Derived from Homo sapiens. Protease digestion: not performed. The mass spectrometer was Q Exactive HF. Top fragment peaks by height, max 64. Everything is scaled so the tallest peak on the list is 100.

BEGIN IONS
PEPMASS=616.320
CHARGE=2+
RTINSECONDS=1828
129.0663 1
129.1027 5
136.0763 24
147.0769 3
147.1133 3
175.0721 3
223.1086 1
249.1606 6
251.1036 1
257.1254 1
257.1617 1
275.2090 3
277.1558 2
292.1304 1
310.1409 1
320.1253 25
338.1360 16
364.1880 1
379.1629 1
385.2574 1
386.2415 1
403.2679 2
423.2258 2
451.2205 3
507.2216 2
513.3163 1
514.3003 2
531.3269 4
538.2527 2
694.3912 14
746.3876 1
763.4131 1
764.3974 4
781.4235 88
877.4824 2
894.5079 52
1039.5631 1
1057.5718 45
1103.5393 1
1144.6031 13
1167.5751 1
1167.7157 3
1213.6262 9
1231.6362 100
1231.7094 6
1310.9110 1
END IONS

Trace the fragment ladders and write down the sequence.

Precursor (2+) at m/z 616.320: neutral mass 1230.625 Da.

From a start of water plus a proton (19.018), the y ions read from the C-terminal end:
y1 147.1133: +128.0955 = K
y2 275.2090: +128.0957 = K
y3 403.2679: +128.0589 = Q
y4 531.3269: +128.0590 = Q
y5 694.3912: +163.0643 = Y
y6 781.4235: +87.0323 = S
y7 894.5079: +113.0844 = L/I
y8 1057.5718: +163.0639 = Y
y9 1144.6031: +87.0313 = S
How far from the last y ion to MH+? 87.03 = S

For the b series, read from the N-terminus and start from a proton (1.007):
b2 175.0721: +174.0648 = maybe A + C, or S + S; order not shown
b3 338.1360: +163.0639 = Y
b4 451.2205: +113.0845 = L/I
b5 538.2527: +87.0322 = S

Match: SSYISYQQKK, calculated mass 1230.624 Da. The ladders do not distinguish L from I.

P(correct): 0.99
Ions assigned:
- 129.1027: y1-H2O
- 136.0763: Y immonium
- 147.0769: a2
- 147.1133: y1
- 175.0721: b2
- 223.1086: SY-CO internal
- 249.1606: YI-CO internal
- 251.1036: SY internal
- 257.1254: QQ internal
- 257.1617: QK internal
- 275.2090: y2
- 277.1558: YI internal
- 292.1304: YQ internal
- 310.1409: a3
- 320.1253: b3-H2O
- 338.1360: b3
- 364.1880: SYI internal
- 379.1629: SYQ internal
- 385.2574: y3-H2O
- 386.2415: y3-NH3
- 403.2679: y3
- 423.2258: a4
- 451.2205: b4
- 507.2216: SYQQ internal
- 513.3163: y4-H2O
- 514.3003: y4-NH3
- 531.3269: y4
- 538.2527: b5
- 694.3912: y5
- 763.4131: y6-H2O
- 764.3974: y6-NH3
- 781.4235: y6
- 877.4824: y7-NH3
- 894.5079: y7
- 1039.5631: y8-H2O
- 1057.5718: y8
- 1144.6031: y9
- 1231.6362: precursor